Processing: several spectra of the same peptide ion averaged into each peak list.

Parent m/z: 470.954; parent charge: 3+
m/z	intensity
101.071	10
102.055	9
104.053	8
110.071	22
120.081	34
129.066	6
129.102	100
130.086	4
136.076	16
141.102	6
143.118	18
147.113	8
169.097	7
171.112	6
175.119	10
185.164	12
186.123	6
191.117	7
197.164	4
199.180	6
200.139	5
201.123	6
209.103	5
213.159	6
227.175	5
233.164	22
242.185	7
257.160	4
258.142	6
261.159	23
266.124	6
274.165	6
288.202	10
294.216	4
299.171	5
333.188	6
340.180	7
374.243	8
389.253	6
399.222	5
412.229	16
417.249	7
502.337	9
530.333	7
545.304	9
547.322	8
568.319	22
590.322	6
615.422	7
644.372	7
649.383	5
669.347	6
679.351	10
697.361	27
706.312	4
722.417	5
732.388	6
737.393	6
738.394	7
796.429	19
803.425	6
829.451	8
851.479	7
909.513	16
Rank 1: IKFLLVEGVHQK [very high, 99%]
Modifications: none | Calculated monoisotopic mass: 1409.8395 Da | Explained intensity: 54% | Cleavages seen: 9 of 11 | Species: Escherichia coli | Residues the ladder does not order: G8-V9, H10-Q11
Interpreted peaks:
m/z 101.071: imm Q
m/z 102.055: imm E
m/z 110.071: imm H
m/z 120.081: imm F
m/z 129.102: y1-H2O
m/z 130.086: y1-NH3
m/z 147.113: y1
m/z 186.123: b3-H2O²⁺
m/z 242.185: b2
m/z 257.160: y2-H2O
m/z 258.142: y2-NH3
m/z 340.180: y6-H2O²⁺
m/z 374.243: int FLL
m/z 389.253: b3
m/z 399.222: int LVEG
m/z 412.229: y3
m/z 502.337: b4
m/z 568.319: y5
m/z 615.422: b5
m/z 649.383: y11²⁺
m/z 679.351: y6-H2O
m/z 697.361: y6
m/z 796.429: y7
m/z 909.513: y8

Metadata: Biological source: Escherichia coli. The experiment used HCD for fragmentation.